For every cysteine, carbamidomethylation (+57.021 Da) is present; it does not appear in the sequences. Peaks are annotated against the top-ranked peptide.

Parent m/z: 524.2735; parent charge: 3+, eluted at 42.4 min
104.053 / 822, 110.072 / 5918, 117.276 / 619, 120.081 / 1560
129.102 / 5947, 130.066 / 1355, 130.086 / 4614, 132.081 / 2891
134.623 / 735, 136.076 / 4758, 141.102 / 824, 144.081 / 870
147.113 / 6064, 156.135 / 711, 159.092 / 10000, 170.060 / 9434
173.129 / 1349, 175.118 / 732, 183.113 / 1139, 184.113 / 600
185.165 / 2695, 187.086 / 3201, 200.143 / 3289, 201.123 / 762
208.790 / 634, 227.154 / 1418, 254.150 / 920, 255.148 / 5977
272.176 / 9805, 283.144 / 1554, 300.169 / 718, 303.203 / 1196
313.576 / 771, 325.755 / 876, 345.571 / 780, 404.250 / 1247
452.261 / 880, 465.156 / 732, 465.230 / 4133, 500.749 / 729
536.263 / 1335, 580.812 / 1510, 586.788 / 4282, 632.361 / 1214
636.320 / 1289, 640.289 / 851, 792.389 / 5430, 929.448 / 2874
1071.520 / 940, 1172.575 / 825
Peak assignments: 147.113 is y1, 303.203 is y3, 404.250 is y4, 632.361 is y6, 792.389 is y7, 929.448 is y8, 465.230 is y8^2, 500.749 is y9^2, 1071.520 is y10, 536.263 is y10^2, 1172.575 is y11, 586.788 is y11^2, 636.320 is y12^2, 300.169 is b2, 129.102 is y1-H2O, 130.086 is y1-NH3, 272.176 is a2, 173.129 is int VT-CO, 183.113 is int VT-H2O, 201.123 is int VT, 110.072 is immonium H, 159.092 is immonium W
Best hit: WIVTAAHCVETGVK [99%]
Modifications: only the fixed ones | Molecular formula: C70H111N19O20S | Calculated mass: 1569.7973 Da | Matched intensity: 58% | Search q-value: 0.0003 | From protein: Coagulation factor IX (F9, P00740) | Residues: 261-274 | Species: Homo sapiens | Measured neutral mass: 1569.799 Da | Order not shown by the fragments: W1-I2, V9-E10, G12-V13

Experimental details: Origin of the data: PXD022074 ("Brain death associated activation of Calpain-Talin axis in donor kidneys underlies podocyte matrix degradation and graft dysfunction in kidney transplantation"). Taxon: Homo sapiens. Conditions of this sample: run type: fraction series; material: kidney cortex biopsy, pooled; fraction: gel slice 11. Digestion: trypsin. Source instrument: Q Exactive HF.